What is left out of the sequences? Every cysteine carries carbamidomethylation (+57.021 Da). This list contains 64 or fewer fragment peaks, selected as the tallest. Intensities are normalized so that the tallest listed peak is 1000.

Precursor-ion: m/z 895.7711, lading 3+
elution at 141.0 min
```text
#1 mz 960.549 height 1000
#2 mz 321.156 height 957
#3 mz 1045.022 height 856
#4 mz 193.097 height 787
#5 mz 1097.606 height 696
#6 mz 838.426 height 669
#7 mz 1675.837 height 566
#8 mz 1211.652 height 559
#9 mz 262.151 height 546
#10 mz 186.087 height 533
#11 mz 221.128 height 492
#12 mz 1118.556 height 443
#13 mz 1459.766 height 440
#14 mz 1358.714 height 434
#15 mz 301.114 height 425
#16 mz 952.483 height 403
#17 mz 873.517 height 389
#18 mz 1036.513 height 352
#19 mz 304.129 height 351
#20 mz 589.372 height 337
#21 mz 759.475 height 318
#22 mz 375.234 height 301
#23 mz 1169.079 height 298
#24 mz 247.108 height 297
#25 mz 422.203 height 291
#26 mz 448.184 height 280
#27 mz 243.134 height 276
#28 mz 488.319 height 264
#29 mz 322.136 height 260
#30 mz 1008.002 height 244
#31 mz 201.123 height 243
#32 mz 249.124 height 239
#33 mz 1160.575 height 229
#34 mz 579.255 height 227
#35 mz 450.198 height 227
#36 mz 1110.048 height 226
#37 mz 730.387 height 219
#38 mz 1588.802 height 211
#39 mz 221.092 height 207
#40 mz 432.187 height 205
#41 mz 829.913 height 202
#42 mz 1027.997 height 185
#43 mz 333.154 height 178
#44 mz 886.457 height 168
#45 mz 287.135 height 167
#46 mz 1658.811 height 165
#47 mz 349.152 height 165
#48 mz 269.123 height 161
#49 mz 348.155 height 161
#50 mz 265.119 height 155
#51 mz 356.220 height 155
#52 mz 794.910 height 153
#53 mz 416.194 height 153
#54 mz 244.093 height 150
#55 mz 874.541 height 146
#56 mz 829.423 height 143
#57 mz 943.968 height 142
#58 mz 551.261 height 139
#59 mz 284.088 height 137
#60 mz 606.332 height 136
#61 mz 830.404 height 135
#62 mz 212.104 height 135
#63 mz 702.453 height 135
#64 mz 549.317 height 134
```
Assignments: 186.087: b3 | 193.097: internal GY-CO | 201.123: internal IS | 221.092: internal GY | 221.128: internal TF-CO | 244.093: internal QD | 247.108: internal YT-H2O | 249.124: internal TF | 262.151: y2 | 265.119: internal YT | 301.114: internal GQD | 321.156: a4 | 333.154: internal FGQ | 349.152: b4 | 375.234: y3 | 422.203: a5 | 432.187: b5-H2O | 448.184: internal FGQD | 450.198: b5 | 488.319: y4 | 579.255: b6-H2O | 589.372: y5 | 606.332: y11²⁺ | 702.453: y6 | 730.387: y13²⁺ | 759.475: y7 | 794.910: y14²⁺ | 829.423: y15-H2O²⁺ | 829.913: y15-NH3²⁺ | 838.426: y15²⁺ | 873.517: y8 | 886.457: y16-NH3²⁺ | 943.968: y17-NH3²⁺ | 952.483: y17²⁺ | 960.549: y9 | 1008.002: y18-NH3²⁺ | 1036.513: y19-NH3²⁺ | 1045.022: y19²⁺ | 1097.606: y10 | 1110.048: y20-NH3²⁺ | 1118.556: y20²⁺ | 1160.575: y21-NH3²⁺ | 1169.079: y21²⁺ | 1211.652: y11 | 1358.714: y12 | 1459.766: y13 | 1588.802: y14 | 1658.811: y15-NH3 | 1675.837: y15
Best candidate: GAGYTFGQDISETFNHSNGLTLISR (prob. 99%)
Calculated monoisotopic mass: 2684.2831 Da
Error: +3.1 ppm
From protein: Serine/threonine-protein phosphatase 2A catalytic subunit (let-92, G5EGK8)
Location: 224-248
Species: Caenorhabditis elegans
Order not fixed by the main ion series: G1-G3, G7-Q8, D9-I10, S24-R25

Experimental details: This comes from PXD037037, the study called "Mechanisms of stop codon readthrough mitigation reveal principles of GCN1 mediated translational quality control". Species in the dataset: Caenorhabditis elegans and Homo sapiens. The digestion used trypsin. MS/MS on Q Exactive HF, fragmentation by HCD.